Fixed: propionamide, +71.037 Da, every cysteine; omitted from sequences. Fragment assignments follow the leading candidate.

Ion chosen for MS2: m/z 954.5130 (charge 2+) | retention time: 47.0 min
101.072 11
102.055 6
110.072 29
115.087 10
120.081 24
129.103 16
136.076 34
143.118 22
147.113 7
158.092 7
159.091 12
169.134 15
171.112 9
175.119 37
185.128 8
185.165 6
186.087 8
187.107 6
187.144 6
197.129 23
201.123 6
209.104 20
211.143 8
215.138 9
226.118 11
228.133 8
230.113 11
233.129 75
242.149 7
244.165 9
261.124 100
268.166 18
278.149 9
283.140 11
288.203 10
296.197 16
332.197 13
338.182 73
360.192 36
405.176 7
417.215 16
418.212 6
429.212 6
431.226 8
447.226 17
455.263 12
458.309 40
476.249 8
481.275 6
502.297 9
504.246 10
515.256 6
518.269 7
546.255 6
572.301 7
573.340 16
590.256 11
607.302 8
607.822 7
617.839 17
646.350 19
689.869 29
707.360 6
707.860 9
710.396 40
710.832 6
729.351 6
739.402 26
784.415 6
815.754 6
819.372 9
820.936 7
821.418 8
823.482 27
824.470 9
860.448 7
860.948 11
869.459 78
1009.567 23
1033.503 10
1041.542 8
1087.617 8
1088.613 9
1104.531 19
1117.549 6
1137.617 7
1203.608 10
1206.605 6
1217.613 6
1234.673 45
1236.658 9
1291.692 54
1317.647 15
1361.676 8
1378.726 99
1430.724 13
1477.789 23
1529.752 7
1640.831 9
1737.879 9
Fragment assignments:
| m/z | ion |
|---|---|
| 261.124 | internal PY |
| 1378.726 | y12 |
| 869.459 | y15++ |
| 233.129 | internal PY-CO |
| 1291.692 | y11 |
| 1234.673 | y10 |
| 710.396 | y6 |
| 458.309 | y4 |
| 175.119 | y1 |
| 360.192 | internal PYV |
| 136.076 | immonium Y |
| 689.869 | y12++ |
| 110.072 | immonium H |
| 823.482 | y7 |
| 739.402 | y13++ |
| 1477.789 | y13 |
| 1009.567 | y8 |
| 143.118 | a2 |
| 646.350 | y11++ |
| 268.166 | b3 |
| 617.839 | y10++ |
| 447.226 | internal PYVS |
| 573.340 | y5 |
| 159.091 | immonium W |
| 860.948 | y15-NH3++ |
| 101.072 | immonium Q |
| 226.118 | internal PQ |
| 283.140 | internal GPQ |
| 288.203 | y2 |
| 504.246 | internal PYVSG |
| 171.112 | b2 |
| 211.143 | internal IP |
| 431.226 | b4 |
| 158.092 | y1-NH3 |
| 820.936 | y14++ |
| 860.448 | y15-H2O++ |
| 1137.617 | y9 |
| 187.107 | internal VS |
Putative IDs:
- GIPYVSGPQWLHDAVLR | secure
Molecular formula: C89H134N24O23
Precursor mass error: +3.2 ppm
Matched intensity: 62%
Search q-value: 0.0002

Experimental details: Proteins were proteolysed with trypsin. What were the spectra measured on? Q Exactive.